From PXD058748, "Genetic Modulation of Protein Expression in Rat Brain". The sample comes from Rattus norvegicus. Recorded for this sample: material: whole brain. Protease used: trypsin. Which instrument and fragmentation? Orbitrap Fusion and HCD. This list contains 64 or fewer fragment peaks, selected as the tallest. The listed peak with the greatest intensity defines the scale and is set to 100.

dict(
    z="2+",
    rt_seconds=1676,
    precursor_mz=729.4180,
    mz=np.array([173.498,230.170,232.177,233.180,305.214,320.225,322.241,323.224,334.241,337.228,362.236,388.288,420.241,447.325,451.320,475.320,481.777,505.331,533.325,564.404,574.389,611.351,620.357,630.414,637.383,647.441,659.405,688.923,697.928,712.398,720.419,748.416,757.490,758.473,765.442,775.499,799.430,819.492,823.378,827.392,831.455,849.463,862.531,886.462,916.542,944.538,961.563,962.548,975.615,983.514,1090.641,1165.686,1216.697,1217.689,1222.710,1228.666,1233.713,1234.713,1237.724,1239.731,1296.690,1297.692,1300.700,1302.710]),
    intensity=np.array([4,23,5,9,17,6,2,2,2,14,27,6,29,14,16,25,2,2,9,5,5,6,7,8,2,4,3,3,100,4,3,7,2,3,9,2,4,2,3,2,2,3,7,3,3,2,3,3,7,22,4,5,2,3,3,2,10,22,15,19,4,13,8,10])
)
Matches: {"[+304.2071]-GLPSSTC[+57.0215]K[+304.2071]": 0.99}
Chemical formula: C50[13C]14H110N12[15N]4O19S
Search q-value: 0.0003
Taxon: Rattus norvegicus
Neutral mass: 1456.821 Da
Residues the ladder does not order: none
Fragment matches: 451.320 is y1+, 611.351 is y2+, 712.398 is y3+, 799.430 is y4+, 886.462 is y5+, 983.514 is y6+, 362.236 is b1+, 475.320 is b2+, 659.405 is b4+, 334.241 is a1+, 447.325 is a2+, 720.419 is precursor-H2O++, 305.214 is intact tag